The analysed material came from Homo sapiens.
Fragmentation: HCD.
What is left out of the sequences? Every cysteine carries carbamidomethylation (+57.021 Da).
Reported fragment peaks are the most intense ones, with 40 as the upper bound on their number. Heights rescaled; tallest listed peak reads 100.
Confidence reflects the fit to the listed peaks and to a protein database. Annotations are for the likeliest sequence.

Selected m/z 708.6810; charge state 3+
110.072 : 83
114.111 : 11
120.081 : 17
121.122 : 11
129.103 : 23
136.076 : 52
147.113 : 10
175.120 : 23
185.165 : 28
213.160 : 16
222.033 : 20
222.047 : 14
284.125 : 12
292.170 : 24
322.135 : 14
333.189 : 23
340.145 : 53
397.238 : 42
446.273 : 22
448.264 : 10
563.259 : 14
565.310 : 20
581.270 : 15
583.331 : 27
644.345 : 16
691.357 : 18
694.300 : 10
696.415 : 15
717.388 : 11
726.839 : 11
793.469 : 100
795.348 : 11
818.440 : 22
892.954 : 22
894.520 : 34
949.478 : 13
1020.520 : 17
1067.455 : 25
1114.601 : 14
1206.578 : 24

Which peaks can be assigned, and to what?
110.072: H immonium; 136.076: Y immonium; 175.120: y1; 284.125: internal-PDA; 292.170: y5(2+); 322.135: b3-H2O; 333.189: y3; 340.145: b3; 397.238: y7(2+); 446.273: y4; 583.331: y5; 694.300: b7; 696.415: y6; 793.469: y7; 795.348: b8; 892.954: y17(2+); 894.520: y8; 1067.455: b11; 1114.601: y10

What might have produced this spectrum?
MAHPDAATTNGYTPLHISAR
Match confidence: almost certain, 99%

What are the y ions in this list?
y1, y3, y4, y5, y6, y7, y8, y10 and y17.